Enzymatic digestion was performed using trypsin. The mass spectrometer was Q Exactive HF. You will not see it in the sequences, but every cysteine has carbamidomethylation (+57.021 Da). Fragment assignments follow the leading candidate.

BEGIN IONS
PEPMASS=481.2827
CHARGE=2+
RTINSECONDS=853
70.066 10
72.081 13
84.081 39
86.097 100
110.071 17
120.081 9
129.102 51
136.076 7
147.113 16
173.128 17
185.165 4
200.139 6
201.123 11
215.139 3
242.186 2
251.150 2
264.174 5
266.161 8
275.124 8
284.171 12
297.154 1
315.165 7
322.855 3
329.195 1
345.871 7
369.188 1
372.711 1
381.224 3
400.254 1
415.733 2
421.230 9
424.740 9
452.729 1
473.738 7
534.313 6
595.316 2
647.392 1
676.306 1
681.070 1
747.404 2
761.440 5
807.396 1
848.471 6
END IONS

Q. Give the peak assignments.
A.
  86.10 imm L/I
  129.10 y1-H2O
  84.08 imm K-NH3
  173.13 a2
  110.07 imm H
  147.11 y1
  284.17 y2
  201.12 b2
  421.23 y3
  424.74 y7²⁺
  266.16 y2-H2O
  275.12 int HH
  315.17 b3
  534.31 y4
  848.47 y7
  761.44 y6
  381.22 y6²⁺
  415.73 y7-H2O²⁺
  251.15 int IH
  297.15 b3-H2O
  372.71 y6-NH3²⁺
  647.39 y5

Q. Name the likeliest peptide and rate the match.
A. LSNLIHHK, probability 99%

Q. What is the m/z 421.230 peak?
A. m/z 421.230 is y3: the last 3 residues (HHK), charge 1+.

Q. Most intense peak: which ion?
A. The annotation at m/z 86.097 is imm L/I, which stands for the immonium ion of leucine or isoleucine.